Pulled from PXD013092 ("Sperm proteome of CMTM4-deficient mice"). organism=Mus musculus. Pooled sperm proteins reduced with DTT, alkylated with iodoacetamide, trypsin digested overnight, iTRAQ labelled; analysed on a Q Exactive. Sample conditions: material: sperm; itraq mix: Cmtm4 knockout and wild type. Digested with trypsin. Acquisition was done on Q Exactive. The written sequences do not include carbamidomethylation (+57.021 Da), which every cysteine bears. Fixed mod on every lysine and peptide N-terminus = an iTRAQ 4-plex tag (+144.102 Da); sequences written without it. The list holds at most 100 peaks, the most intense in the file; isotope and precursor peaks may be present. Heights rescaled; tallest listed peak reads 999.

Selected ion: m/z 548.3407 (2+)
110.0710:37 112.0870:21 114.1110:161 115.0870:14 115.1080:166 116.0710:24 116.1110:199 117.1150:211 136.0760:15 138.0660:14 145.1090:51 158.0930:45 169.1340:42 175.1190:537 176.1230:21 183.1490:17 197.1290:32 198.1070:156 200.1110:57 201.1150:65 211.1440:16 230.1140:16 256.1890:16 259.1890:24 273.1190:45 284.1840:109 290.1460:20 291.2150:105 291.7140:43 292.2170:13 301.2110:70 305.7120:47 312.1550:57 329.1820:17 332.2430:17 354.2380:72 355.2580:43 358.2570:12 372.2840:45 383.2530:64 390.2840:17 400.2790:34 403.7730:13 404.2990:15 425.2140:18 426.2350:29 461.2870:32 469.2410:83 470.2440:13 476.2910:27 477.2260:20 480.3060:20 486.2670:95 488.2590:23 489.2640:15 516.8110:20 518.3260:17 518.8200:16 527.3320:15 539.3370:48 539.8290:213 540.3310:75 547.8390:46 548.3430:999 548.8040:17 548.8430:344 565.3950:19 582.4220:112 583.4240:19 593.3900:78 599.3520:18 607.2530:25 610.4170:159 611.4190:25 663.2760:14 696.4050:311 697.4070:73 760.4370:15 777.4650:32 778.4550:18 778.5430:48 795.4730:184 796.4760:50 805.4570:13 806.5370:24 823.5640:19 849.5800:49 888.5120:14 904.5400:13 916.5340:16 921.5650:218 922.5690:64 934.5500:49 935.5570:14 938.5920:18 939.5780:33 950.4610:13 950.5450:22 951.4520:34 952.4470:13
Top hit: RVPIPVDR (prob. 99%)
Mods: only the fixed ones; Error: -1.2 ppm; Matched intensity: 78%; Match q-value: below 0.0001; From protein: Glycerol-3-phosphate dehydrogenase, mitochondrial (Gpd2, Q64521); Organism: Mus musculus; Precursor neutral mass: 1094.667 Da
Fragment matches:
mz,ion
112.0870,immonium R-NH3
114.1110,reporter ion
115.1080,reporter ion
116.1110,reporter ion
117.1150,reporter ion
145.1090,whole tag
158.0930,y1-NH3
169.1340,int(VP-CO)
175.1190,y1
176.1230,y1 M+1
183.1490,int(PI-CO)
197.1290,int(VP)
211.1440,int(PI)
273.1190,y2-NH3
290.1460,y2
301.2110,b1
305.7120,b4^2+
312.1550,int(PVD)
354.2380,b5^2+
372.2840,a2
383.2530,b2-NH3
400.2790,b2
403.7730,b6^2+
461.2870,b7^2+
469.2410,y4-NH3
470.2440,y4-NH3 M+1
480.3060,b3-NH3
486.2670,y4
539.3370,prec-H2O^2+
539.8290,prec-NH3^2+
540.3310,prec-NH3^2+ M+1
548.3430,prec^2+
548.8430,prec^2+ M+1
582.4220,a4
583.4240,a4 M+1
593.3900,b4-NH3
599.3520,y5
610.4170,b4
611.4190,b4 M+1
696.4050,y6
697.4070,y6 M+1
777.4650,y7-H2O
778.5430,a6
795.4730,y7
796.4760,y7 M+1
806.5370,b6
904.5400,b7-NH3
921.5650,b7
922.5690,b7 M+1